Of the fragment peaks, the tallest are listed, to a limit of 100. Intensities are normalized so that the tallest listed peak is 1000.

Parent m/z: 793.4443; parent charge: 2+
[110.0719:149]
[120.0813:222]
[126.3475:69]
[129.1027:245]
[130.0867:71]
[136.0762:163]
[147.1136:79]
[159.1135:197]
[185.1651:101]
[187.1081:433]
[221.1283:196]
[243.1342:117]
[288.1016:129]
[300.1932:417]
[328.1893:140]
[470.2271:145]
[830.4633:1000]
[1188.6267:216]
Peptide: SVLVDLEPGTVDTIK
Probability correct: 0.90
Next best: nothing close
PTMs: none; Formula: C70H120N16O25; Intensity explained: 70%
Marked peaks: 147.1136 (y1), 830.4633 (y8), 187.1081 (b2), 300.1932 (b3), 129.1027 (y1-18), 130.0867 (y1-17), 159.1135 (a2), 243.1342 (internal-LE), 328.1893 (internal-LVD), 470.2271 (internal-PGTVD)

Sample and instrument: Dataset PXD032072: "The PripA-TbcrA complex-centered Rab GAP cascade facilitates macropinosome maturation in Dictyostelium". The material is from Dictyostelium discoideum. enzyme=trypsin. Data were collected with HCD fragmentation on Q Exactive.